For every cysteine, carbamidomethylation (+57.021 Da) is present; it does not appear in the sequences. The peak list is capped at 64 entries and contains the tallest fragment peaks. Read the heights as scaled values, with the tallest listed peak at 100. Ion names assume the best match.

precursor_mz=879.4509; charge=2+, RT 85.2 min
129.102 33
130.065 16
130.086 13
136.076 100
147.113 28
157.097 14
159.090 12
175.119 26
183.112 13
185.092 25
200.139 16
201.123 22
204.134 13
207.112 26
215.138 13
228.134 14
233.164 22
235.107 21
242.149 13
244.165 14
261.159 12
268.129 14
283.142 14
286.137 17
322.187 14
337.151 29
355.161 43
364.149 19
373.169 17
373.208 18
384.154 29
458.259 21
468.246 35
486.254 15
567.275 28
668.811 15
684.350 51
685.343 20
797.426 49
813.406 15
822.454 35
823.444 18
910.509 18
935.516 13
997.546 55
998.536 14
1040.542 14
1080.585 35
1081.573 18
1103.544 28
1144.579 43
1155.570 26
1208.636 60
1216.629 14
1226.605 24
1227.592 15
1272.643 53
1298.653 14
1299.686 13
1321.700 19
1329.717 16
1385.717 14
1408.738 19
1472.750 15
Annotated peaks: 157.097 -> a2 | 175.119 -> y1 | 185.092 -> b2 | 268.129 -> b3-H2O | 286.137 -> b3 | 322.187 -> y2 | 355.161 -> b4-H2O | 373.169 -> b4 | 458.259 -> a5 | 468.246 -> b5-H2O | 486.254 -> b5 | 684.350 -> y5 | 797.426 -> y6 | 910.509 -> y7 | 997.546 -> y8 | 1080.585 -> y9-CH4SO | 1144.579 -> y9 | 1208.636 -> y10-CH4SO | 1272.643 -> y10 | 1385.717 -> y11 | 1472.750 -> y12
Proposed peptide: SPTSIQM(ox)SIISQFFR
Assignment confidence: 99%
Other candidates: n/a
Chemical formula: C78H124N20O24S
Calculated monoisotopic mass: 1756.8818 Da
Intensity explained: 42%
Bonds covered: 11 of 14
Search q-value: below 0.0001
Species: Nasonia vitripennis
Neutral mass: 1756.887 Da
Order not shown by the fragments: S1-P2, S11-F13
Likely also present: YGYFADGGLFVTFDGK (2+), giving 147.113 -> y1 | 204.134 -> y2 | 384.154 -> b3 | 567.275 -> y5 | 813.406 -> y7 | 1040.542 -> y10 | 1155.570 -> y11 | 1226.605 -> y12

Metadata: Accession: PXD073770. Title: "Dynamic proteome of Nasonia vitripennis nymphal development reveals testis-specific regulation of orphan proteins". Sample: Nasonia vitripennis. Digestion protease: trypsin. MS instrument: Q Exactive HF.